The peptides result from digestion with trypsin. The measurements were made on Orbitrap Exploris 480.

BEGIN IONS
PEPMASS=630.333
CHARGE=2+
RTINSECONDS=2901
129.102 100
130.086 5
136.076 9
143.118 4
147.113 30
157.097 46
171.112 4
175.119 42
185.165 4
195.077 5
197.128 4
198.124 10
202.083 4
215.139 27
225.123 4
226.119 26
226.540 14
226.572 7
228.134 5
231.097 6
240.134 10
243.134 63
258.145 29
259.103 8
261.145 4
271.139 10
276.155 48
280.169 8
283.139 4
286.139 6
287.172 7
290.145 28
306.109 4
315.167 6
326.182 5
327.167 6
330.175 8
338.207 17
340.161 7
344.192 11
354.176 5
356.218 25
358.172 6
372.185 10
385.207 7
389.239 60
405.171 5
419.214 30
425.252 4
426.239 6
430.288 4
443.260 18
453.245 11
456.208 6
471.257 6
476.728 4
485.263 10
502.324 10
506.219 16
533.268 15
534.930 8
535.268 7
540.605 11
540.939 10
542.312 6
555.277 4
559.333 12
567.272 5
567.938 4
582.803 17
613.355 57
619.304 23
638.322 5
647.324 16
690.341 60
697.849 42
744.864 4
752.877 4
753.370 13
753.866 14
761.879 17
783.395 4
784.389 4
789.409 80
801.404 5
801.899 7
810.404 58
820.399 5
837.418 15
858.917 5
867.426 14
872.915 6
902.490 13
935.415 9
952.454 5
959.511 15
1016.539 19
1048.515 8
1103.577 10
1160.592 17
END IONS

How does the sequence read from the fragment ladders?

The 2+ precursor at m/z 630.333 corresponds to a neutral mass of 1258.651 Da.

y ladder, read from the C-terminal end, beginning with water plus a proton (19.018):
y1 175.119: +156.101 = R
y2 290.145: +115.026 = D
y3 405.171: +115.026 = D
y4 506.219: +101.048 = T
y5 619.304: +113.085 = L/I
y6 690.341: +71.037 = A
y7 789.409: +99.068 = V
y8 902.490: +113.081 = L/I
y9 959.511: +57.021 = G
y10 1016.539: +57.028 = G
y11 1103.577: +87.038 = S
y12 1160.592: +57.015 = G
From the final y ion to the full peptide (MH+): 99.07 = V

The b series goes from the N-terminus, and its starting value is a proton (1.007):
b(n) 157.097: +156.090 = tentatively R, or G + V, order unknown
b(n) 358.172: +201.075 = tentatively N + S, order unknown
b(n) 471.257: +113.085 = L/I

The peptide in the match is VGSGGIVAITDDR, at 1258.652 Da by calculation. Telling L from I takes more than these masses.

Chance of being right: 99%
Annotated peaks:
129.102 a(2)
157.097 b(2)
175.119 y(1)
202.083 GSG internal
226.119 b(3)-H2O
228.134 GGI internal
259.103 GSGG internal
283.139 b(4)-H2O
290.145 y(2)
315.167 SGGI internal
330.175 a(5)
340.161 b(5)-H2O
358.172 b(5)
405.171 y(3)
443.260 a(6)
453.245 b(6)-H2O
471.257 b(6)
506.219 y(4)
619.304 y(5)
690.341 y(6)
789.409 y(7)
902.490 y(8)
959.511 y(9)
1016.539 y(10)
1103.577 y(11)
1160.592 y(12)